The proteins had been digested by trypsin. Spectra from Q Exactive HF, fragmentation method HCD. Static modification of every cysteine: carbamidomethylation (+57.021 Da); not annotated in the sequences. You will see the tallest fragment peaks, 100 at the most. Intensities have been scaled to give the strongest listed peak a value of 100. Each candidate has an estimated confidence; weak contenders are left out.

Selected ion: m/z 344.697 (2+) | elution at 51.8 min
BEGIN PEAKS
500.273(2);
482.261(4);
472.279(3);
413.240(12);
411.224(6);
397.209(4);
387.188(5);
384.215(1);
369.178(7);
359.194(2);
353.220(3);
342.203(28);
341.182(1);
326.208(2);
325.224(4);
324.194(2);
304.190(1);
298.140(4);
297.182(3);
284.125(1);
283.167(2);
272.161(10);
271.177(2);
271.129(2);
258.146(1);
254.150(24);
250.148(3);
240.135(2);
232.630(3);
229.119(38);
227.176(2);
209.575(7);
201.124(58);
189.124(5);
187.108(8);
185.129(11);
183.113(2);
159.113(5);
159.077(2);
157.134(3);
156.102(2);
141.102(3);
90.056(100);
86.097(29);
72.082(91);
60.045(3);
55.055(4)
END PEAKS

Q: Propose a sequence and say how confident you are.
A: DILASVA
Estimated confidence: very strong

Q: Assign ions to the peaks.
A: 90.056 = y1 | 72.082 = imm(V) | 201.124 = a2 | 229.119 = b2 | 86.097 = imm(L/I) | 342.203 = b3 | 254.150 = int(LAS-H2O) | 413.240 = b4 | 185.129 = int(LA) | 272.161 = int(LAS) | 187.108 = int(SV) | 189.124 = y2 | 159.113 = int(SV-CO) | 482.261 = b5-H2O | 60.045 = imm(S) | 157.134 = int(LA-CO) | 472.279 = a5 | 227.176 = int(IL) | 500.273 = b5 | 159.077 = int(AS) | 324.194 = b3-H2O | 258.146 = y3-H2O

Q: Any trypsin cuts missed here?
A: Missed cleavages: none.